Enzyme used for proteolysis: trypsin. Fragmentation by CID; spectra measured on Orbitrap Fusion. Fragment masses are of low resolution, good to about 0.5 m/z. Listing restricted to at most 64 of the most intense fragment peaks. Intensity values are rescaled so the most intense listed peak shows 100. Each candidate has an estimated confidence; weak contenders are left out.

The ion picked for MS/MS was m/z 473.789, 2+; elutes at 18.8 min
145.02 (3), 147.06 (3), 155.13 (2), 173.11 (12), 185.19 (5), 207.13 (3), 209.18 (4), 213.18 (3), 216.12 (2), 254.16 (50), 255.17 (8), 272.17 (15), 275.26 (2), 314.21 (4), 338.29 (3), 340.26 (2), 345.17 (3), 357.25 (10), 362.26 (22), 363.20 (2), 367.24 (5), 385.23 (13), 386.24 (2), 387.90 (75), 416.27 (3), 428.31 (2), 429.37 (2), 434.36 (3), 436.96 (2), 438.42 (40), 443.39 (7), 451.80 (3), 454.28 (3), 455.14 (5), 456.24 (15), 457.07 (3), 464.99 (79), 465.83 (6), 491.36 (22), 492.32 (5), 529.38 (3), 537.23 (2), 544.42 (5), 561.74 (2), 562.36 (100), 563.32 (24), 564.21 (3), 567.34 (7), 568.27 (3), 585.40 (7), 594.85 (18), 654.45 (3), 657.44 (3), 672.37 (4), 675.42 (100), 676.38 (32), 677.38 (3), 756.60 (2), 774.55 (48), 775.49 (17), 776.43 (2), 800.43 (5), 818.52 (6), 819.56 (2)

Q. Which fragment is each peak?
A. 145.02 -> a2+; 147.06 -> y1+; 155.13 -> b2-H2O+; 173.11 -> b2+; 254.16 -> b3-H2O+; 272.17 -> b3+; 275.26 -> y2+; 357.25 -> a4+; 362.26 -> y3+; 363.20 -> y3+ isotope; 367.24 -> b4-H2O+; 385.23 -> b4+; 386.24 -> b4+ isotope; 387.90 -> y7++; 438.42 -> y8++; 456.24 -> b5+; 457.07 -> b5+ isotope; 464.99 -> precursor-H2O++; 491.36 -> y4+; 492.32 -> y4+ isotope; 544.42 -> y5-H2O+; 562.36 -> y5+; 563.32 -> y5+ isotope; 567.34 -> b6-H2O+; 568.27 -> b6-H2O+ isotope; 585.40 -> b6+; 654.45 -> b7-H2O+; 657.44 -> y6-H2O+; 672.37 -> b7+; 675.42 -> y6+; 676.38 -> y6+ isotope; 774.55 -> y7+; 775.49 -> y7+ isotope; 800.43 -> b8+

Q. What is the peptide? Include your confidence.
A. ATVLAESKK, confident, 99%

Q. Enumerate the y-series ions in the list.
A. y1, y2, y3, y4, y5, y6, y7 and y8.

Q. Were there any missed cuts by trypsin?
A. Yes, 1: after K8.

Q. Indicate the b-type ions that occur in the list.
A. b2, b3, b4, b5, b6, b7 and b8.